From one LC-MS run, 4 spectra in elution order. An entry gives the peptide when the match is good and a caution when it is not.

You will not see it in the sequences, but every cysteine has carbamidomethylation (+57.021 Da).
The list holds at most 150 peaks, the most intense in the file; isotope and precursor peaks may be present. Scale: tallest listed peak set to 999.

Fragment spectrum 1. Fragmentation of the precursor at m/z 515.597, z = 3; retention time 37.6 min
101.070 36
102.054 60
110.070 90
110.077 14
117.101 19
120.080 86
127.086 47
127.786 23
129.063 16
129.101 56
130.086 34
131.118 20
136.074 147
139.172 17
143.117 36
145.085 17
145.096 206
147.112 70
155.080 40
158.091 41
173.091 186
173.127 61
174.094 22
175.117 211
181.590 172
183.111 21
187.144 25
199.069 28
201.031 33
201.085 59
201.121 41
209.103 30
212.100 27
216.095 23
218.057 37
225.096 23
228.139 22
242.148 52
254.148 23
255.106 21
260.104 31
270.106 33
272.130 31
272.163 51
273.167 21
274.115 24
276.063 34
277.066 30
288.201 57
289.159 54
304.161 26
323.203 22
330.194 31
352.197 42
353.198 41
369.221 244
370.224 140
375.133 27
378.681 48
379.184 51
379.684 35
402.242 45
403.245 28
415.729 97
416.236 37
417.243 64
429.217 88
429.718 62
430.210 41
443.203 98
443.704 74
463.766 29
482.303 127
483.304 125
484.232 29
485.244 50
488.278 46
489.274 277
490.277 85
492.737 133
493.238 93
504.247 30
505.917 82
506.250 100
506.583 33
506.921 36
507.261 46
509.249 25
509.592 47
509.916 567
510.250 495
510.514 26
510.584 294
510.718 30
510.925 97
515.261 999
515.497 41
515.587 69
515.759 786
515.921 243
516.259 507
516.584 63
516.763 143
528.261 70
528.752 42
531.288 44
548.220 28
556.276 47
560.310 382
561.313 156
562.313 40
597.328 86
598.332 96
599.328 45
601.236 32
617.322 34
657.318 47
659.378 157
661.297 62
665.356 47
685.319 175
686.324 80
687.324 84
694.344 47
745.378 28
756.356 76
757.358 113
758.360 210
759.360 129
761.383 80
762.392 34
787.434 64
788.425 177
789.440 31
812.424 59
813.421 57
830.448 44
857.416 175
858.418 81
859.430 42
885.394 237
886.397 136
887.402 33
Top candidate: SQTPAPSSEVVLDSK
How sure: tentative
Lower-ranked matches: none
Interpreted peaks: y1 (147.112) | y7 (789.440) | y13²⁺ (665.356) | b2 (216.095) | b5 (485.244) | b8 (756.356) | b9 (885.394) | y1-NH3 (130.086) | y5-H2O²⁺ (272.163) | b2-NH3 (199.069) | precursor-H2O³⁺ (509.592) | precursor-NH3³⁺ (509.916) | immonium Q (101.070) | immonium E (102.054) | precursor-NH3³⁺ iso1 (510.250) | precursor-NH3³⁺ iso2 (510.584) | b9 iso1 (886.397) | b9 iso2 (887.402)

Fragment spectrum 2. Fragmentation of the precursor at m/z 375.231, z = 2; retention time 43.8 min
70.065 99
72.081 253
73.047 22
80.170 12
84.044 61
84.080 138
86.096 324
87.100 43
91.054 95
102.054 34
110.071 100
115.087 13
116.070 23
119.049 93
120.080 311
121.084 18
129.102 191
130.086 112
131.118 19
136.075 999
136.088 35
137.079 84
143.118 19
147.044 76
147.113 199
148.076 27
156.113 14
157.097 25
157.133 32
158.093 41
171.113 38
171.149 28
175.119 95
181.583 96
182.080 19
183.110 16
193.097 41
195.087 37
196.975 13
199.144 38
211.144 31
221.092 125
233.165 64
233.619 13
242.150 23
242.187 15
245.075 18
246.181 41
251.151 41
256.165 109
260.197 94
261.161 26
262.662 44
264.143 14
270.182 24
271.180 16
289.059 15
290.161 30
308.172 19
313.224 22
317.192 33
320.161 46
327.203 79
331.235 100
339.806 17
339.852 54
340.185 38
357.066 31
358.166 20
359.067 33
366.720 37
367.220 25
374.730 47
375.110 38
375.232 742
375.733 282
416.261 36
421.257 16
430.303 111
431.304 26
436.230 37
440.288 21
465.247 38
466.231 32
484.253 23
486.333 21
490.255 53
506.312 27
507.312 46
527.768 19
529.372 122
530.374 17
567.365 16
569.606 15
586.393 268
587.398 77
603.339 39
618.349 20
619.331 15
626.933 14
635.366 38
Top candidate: YGVVALK
How sure: firm
Lower-ranked matches: none
Matched intensity: 65%
Bonds covered: 6 of 6
Interpreted peaks: y1 (147.113) | y2 (260.197) | y3 (331.235) | y4 (430.303) | y5 (529.372) | y6 (586.393) | b2 (221.092) | b3 (320.161) | y1-H2O (129.102) | y1-NH3 (130.086) | y2-H2O (242.187) | y3-H2O (313.224) | a2 (193.097) | precursor-NH3²⁺ (366.720) | precursor²⁺ (375.232) | VA-CO internal (143.118) | GV internal (157.097) | VA internal (171.113) | VV-CO internal (171.149) | VV internal (199.144) | GVV internal (256.165) | VVA internal (270.182) | GVVA internal (327.203) | immonium V (72.081) | immonium K-NH3 (84.080) | immonium L/I (86.096) | immonium Y (136.075) | immonium L/I iso1 (87.100) | immonium Y iso1 (137.079) | precursor-NH3²⁺ iso1 (367.220) | precursor²⁺ iso1 (375.733) | y4 iso1 (431.304) | y5 iso1 (530.374) | y6 iso1 (587.398)
Likely co-fragmented peptide: HGLLESAVAAR (3+, m/z 375.21): y1 (175.119) | b2 (195.087) | b3 (308.172) | y3 (317.192) | y4 (416.261) | b4 (421.257)

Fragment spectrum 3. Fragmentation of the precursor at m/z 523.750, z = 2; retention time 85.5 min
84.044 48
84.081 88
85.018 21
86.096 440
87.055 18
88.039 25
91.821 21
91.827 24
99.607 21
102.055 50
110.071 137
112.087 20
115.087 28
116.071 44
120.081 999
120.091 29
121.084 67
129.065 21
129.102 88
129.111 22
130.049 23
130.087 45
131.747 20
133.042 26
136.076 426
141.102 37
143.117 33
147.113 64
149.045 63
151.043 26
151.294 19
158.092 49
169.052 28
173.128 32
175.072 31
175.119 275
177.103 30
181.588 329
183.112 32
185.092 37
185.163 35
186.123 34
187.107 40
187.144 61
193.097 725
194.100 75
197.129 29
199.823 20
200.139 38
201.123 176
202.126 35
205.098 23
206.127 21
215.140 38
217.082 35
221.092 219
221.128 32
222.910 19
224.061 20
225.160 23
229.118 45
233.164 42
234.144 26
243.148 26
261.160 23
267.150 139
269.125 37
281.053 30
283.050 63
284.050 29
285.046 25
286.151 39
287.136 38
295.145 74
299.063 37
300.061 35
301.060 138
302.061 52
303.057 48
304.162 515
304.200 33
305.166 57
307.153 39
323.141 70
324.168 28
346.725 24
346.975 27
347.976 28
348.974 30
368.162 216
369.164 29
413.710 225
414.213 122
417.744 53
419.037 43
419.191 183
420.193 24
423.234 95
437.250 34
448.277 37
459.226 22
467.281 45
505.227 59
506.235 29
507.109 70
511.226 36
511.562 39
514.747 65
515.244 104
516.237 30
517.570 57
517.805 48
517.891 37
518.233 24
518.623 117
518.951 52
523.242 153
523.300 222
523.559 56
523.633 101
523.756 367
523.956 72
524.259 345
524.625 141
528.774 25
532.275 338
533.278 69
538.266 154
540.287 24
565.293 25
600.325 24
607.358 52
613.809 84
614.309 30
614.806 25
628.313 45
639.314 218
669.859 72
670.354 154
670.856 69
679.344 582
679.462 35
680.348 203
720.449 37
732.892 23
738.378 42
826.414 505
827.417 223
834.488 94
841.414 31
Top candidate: GYFFLDER
How sure: firm
Lower-ranked matches: none
Matched intensity: 59%
Bonds covered: 6 of 7
Interpreted peaks: y1 (175.119) | y2 (304.162) | y3 (419.191) | y4 (532.275) | y5 (679.344) | y6 (826.414) | y6²⁺ (413.710) | b2 (221.092) | b3 (368.162) | b5 (628.313) | y1-NH3 (158.092) | y2-H2O (286.151) | y2-NH3 (287.136) | a2 (193.097) | precursor-H2O²⁺ (514.747) | precursor-NH3²⁺ (515.244) | precursor²⁺ (523.756) | LD-CO internal (201.123) | LD internal (229.118) | FL-CO internal (233.164) | FL internal (261.160) | FF-CO internal (267.150) | FF internal (295.145) | immonium E-H2O (84.044) | immonium L/I (86.096) | immonium D (88.039) | immonium E (102.055) | immonium R-NH3 (112.087) | immonium F (120.081) | immonium Y (136.076) | immonium F iso1 (121.084) | a2 iso1 (194.100) | LD-CO internal iso1 (202.126) | y2 iso1 (305.166) | b3 iso1 (369.164) | y6²⁺ iso1 (414.213) | y3 iso1 (420.193) | precursor²⁺ iso1 (524.259) | y4 iso1 (533.278) | y5 iso1 (680.348) | y6 iso1 (827.417)
Likely co-fragmented peptide: VSHLLGINVTDFTR (3+, m/z 524.62): b2 (187.107) | b3 (324.168) | y3 (423.234) | b4 (437.250) | y4 (538.266) | b6 (607.358) | y5 (639.314) | y6 (738.378) | b8 (834.488)

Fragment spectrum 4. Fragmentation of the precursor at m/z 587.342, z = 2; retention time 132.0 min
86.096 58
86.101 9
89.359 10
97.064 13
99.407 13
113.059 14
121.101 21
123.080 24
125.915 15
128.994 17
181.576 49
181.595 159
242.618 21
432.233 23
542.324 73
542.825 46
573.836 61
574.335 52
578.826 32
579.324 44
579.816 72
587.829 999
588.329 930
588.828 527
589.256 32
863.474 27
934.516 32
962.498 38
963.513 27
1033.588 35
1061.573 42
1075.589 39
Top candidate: RKM[+15.9949]SLNPIAK
How sure: tentative
Lower-ranked matches: none
Interpreted peaks: y5 (542.324) | b3 (432.233) | precursor-NH3²⁺ (578.826) | immonium L/I (86.096) | precursor-NH3²⁺ iso1 (579.324)

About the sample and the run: The sample material stems from Homo sapiens. Recorded for this sample: material: sural nerve tissue, fresh frozen; extract: RIPA buffer, Bullet Blender. Digestion was done with trypsin. Data were collected with HCD fragmentation on Orbitrap Eclipse.